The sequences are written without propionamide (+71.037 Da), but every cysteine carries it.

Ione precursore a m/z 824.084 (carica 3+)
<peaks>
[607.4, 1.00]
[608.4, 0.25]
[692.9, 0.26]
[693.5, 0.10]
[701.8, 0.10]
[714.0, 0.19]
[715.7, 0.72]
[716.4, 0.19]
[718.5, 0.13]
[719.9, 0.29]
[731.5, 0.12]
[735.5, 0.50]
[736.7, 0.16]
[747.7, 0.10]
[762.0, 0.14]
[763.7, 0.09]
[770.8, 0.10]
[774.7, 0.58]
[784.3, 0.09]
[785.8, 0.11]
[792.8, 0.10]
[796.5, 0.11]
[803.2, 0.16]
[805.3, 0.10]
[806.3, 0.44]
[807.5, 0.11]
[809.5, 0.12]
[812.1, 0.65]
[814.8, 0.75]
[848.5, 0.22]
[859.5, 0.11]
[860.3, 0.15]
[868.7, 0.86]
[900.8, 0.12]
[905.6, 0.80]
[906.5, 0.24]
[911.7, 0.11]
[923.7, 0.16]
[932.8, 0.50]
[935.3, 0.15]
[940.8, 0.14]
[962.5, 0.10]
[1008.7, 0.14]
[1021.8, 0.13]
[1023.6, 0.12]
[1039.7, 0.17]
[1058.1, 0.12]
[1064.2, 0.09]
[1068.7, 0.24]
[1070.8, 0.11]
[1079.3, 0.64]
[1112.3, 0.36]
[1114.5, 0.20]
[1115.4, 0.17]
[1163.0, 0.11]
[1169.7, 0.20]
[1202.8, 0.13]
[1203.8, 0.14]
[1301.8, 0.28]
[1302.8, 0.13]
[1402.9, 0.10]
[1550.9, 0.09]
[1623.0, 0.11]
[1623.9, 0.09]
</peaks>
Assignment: ELAPETGLDLYVTYGIQPDFTK
Confidence: probable
Alternatives: n/a
Theoretical neutral mass: 2469.2315 Da
Observed mass: 2469.230 Da
Fragment annotation:
<peaks>
[607.4, 1.00] "y5"
[608.4, 0.25] "y5+i"
[692.9, 0.26] "?"
[693.5, 0.10] "?"
[701.8, 0.10] "?"
[714.0, 0.19] "?"
[715.7, 0.72] "?"
[716.4, 0.19] "y12^2"
[718.5, 0.13] "?"
[719.9, 0.29] "?"
[731.5, 0.12] "?"
[735.5, 0.50] "y6"
[736.7, 0.16] "?"
[747.7, 0.10] "?"
[762.0, 0.14] "?"
[763.7, 0.09] "?"
[770.8, 0.10] "?"
[774.7, 0.58] "b14-18^2"
[784.3, 0.09] "?"
[785.8, 0.11] "?"
[792.8, 0.10] "?"
[796.5, 0.11] "?"
[803.2, 0.16] "b15-18^2"
[805.3, 0.10] "?"
[806.3, 0.44] "?"
[807.5, 0.11] "?"
[809.5, 0.12] "?"
[812.1, 0.65] "b15^2"
[814.8, 0.75] "?"
[848.5, 0.22] "y7"
[859.5, 0.11] "?"
[860.3, 0.15] "?"
[868.7, 0.86] "b16^2"
[900.8, 0.12] "?"
[905.6, 0.80] "y8"
[906.5, 0.24] "y8+i"
[911.7, 0.11] "?"
[923.7, 0.16] "b17-18^2"
[932.8, 0.50] "b17^2"
[935.3, 0.15] "?"
[940.8, 0.14] "?"
[962.5, 0.10] "?"
[1008.7, 0.14] "?"
[1021.8, 0.13] "?"
[1023.6, 0.12] "?"
[1039.7, 0.17] "b10"
[1058.1, 0.12] "?"
[1064.2, 0.09] "?"
[1068.7, 0.24] "y9"
[1070.8, 0.11] "?"
[1079.3, 0.64] "y19^2"
[1112.3, 0.36] "b20^2"
[1114.5, 0.20] "?"
[1115.4, 0.17] "?"
[1163.0, 0.11] "?"
[1169.7, 0.20] "y10"
[1202.8, 0.13] "b11"
[1203.8, 0.14] "?"
[1301.8, 0.28] "b12"
[1302.8, 0.13] "b12+i"
[1402.9, 0.10] "b13"
[1550.9, 0.09] "?"
[1623.0, 0.11] "b15"
[1623.9, 0.09] "b15+i"
</peaks>

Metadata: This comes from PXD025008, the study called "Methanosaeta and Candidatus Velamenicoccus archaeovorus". Proteins were subjected to digestion with trypsin. MS/MS on LTQ Orbitrap Velos, fragmentation by CID. Expect fragment mass errors of up to 0.5 m/z.